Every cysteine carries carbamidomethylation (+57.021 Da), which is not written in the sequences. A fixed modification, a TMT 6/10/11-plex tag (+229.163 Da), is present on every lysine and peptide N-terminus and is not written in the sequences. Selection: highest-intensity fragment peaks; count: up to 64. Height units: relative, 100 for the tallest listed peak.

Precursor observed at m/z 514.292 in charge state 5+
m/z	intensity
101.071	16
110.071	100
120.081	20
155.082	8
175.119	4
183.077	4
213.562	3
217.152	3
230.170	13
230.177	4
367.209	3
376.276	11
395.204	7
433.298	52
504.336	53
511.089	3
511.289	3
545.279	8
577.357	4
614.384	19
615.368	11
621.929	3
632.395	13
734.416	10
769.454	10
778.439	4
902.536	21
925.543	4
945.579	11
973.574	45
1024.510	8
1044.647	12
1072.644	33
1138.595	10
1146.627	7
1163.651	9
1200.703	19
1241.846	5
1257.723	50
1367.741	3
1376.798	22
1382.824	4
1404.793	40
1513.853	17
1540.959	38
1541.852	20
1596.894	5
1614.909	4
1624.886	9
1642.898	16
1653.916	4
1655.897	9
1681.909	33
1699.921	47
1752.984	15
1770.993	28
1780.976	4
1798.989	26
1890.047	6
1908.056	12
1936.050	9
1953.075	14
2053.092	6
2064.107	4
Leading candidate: EADKAVQGFHTGVHQAGK, 99%
Modified residues: only the fixed ones | Theoretical neutral mass: 2566.4225 Da | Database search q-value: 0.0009 | Species: Homo sapiens | Neutral mass: 2566.424 Da | Order taken from the database: E1-D3
Explained peaks: 110.071 is H immonium | 504.336 is y3 | 433.298 is y2 | 1257.723 is b8 | 1699.921 is b12 | 973.574 is b5 | 1404.793 is b9 | 1072.644 is b6 | 1681.909 is b12-H2O | 1770.993 is a13 | 1798.989 is b13 | 1376.798 is a9 | 902.536 is b4 | 120.081 is F immonium | 1541.852 is b10 | 1200.703 is b7 | 614.384 is y4-H2O | 1513.853 is a10 | 101.071 is Q immonium | 1642.898 is b11 | 632.395 is y4 | 230.170 is whole tag | 1908.056 is a14 | 1044.647 is a6 | 376.276 is y1 | 945.579 is a5 | 615.368 is y4-NH3 | 769.454 is y5 | 1624.886 is b11-H2O | 1936.050 is b14 | 1163.651 is y9 | 545.279 is b3 | 395.204 is int HTGV | 1146.627 is y9-NH3 | 1780.976 is b13-H2O | 925.543 is y7 | 2064.107 is b15 | 1614.909 is a11 | 1367.741 is y11 | 217.152 is y2++

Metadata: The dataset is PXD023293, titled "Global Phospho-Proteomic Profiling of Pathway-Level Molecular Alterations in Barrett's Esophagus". The sample was taken from Homo sapiens. Experimental condition: material: esophageal biopsy; multiplexed: Barrett's esophagus, paired adjacent normal and non-Barrett's control biopsies. For digestion, trypsin was used. Acquired on Q Exactive HF-X. Where isotope peaks gave a fragment's charge, it was converted to its singly charged m/z.